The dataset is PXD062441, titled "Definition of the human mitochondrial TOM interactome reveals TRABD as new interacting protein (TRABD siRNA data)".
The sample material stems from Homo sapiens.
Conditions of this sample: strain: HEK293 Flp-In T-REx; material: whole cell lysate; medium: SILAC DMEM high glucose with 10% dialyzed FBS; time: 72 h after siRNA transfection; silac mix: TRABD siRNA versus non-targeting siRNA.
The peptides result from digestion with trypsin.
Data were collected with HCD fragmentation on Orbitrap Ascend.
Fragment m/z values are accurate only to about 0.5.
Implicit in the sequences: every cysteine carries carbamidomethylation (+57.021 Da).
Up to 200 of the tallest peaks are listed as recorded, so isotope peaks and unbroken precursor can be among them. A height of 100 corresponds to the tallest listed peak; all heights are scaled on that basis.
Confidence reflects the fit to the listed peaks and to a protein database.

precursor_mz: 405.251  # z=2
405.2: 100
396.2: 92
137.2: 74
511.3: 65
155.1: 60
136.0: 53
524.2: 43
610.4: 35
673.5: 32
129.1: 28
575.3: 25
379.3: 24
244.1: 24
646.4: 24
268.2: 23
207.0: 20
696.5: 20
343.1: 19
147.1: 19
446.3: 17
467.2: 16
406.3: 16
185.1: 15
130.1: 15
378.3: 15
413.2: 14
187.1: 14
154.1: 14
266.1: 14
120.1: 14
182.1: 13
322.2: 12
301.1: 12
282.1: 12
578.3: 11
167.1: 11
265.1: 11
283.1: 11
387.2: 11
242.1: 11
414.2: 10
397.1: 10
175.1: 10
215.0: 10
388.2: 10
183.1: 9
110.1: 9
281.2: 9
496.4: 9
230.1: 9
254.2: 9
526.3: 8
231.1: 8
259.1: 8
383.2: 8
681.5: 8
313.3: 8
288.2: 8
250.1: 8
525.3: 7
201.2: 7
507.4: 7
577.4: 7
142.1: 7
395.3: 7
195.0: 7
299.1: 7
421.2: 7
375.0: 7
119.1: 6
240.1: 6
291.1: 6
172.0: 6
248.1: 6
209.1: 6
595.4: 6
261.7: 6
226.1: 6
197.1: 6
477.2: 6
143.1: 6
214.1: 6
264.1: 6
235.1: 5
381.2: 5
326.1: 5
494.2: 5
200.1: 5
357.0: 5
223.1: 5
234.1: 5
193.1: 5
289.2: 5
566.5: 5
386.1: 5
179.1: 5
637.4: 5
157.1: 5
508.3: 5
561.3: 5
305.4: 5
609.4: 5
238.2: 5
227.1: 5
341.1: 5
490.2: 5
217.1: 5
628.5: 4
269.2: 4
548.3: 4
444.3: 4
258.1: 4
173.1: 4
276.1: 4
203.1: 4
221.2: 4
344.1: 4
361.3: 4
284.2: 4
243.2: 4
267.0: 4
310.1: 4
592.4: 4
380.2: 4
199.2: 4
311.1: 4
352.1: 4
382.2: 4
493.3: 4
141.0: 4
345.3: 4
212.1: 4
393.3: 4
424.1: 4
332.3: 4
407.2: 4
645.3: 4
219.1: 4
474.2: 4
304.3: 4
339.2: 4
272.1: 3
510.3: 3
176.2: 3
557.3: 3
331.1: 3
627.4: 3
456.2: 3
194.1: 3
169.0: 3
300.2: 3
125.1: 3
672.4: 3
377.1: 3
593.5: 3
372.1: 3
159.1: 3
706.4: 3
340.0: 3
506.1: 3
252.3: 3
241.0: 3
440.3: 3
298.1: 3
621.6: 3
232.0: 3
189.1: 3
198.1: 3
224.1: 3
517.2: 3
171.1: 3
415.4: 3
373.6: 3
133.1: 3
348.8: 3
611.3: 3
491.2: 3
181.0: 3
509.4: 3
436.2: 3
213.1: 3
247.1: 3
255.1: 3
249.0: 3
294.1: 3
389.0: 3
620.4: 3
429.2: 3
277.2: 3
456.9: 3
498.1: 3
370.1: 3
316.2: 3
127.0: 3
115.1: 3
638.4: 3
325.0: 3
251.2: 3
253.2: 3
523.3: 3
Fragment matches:
155.1 → y(1) +K(+8.01)
283.1 → y(2) +Q
467.2 → y(4) +AI
696.5 → y(6) +TQ
215.0 → b(2) +LT
343.1 → b(3) +Q
137.2 → y(1)-18
265.1 → y(2)-18
266.1 → y(2)-17
378.3 → y(3)-18
379.3 → y(3)-17
578.3 → y(5)-17
197.1 → b(2)-18
187.1 → a(2)
380.2 → y(3)-17 13C
Ranking:
1. LTQAIQK(+8.01)	very strong, 98%
Modified residues: a heavy SILAC label on K7
Formula: C29[13C]6H64N8[15N]2O11
Calculated monoisotopic mass: 808.4898 Da
Explained intensity: 17%
Cleavages seen: 5 of 6
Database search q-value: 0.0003
Order taken from the database: A4-I5